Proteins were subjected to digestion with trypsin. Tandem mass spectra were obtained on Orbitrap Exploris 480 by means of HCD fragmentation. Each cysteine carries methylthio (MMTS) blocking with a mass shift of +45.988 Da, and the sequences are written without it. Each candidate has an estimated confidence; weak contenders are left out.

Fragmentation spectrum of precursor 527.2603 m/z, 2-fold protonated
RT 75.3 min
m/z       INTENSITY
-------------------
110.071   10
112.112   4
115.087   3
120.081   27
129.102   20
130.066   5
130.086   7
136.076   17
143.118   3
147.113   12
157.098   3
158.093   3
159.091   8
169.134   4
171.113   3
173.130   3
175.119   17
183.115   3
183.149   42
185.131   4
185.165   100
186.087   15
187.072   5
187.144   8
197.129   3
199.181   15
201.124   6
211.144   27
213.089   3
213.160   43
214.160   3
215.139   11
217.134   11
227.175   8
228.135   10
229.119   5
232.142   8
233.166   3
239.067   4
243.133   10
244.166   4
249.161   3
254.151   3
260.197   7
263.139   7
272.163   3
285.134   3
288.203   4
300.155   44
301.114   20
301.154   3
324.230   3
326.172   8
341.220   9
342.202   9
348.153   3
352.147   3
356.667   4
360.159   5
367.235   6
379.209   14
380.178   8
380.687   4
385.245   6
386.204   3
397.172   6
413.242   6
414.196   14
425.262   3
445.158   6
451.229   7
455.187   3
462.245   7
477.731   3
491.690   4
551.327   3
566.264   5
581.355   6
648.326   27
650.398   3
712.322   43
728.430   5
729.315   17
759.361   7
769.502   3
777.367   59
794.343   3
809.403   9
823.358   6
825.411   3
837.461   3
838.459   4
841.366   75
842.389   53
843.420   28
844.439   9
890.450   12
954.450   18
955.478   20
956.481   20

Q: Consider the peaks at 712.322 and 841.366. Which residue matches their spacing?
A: Difference 129.044, in line with glutamate (E) (residue mass 129.043).

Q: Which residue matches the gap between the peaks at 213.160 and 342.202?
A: The gap amounts to 129.042; the matching residue is glutamate (E) at residue mass 129.043.

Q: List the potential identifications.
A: VLEWM(ox)FGR (fairly confident)

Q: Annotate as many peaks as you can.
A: y1 (175.119); y2 (232.142); y3 (379.209); y5 (712.322); y5++ (356.667); y6 (841.366); y7 (954.450); y7++ (477.731); b2 (213.160); b3 (342.202); y1-NH3 (158.093); y4-CH4SO (462.245); y5-CH4SO (648.326); y5-NH3++ (348.153); y6-CH4SO (777.367); y6-H2O (823.358); y7-CH4SO (890.450); a2 (185.165); immonium F (120.081); immonium W (159.091)

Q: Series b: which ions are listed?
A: b2 and b3.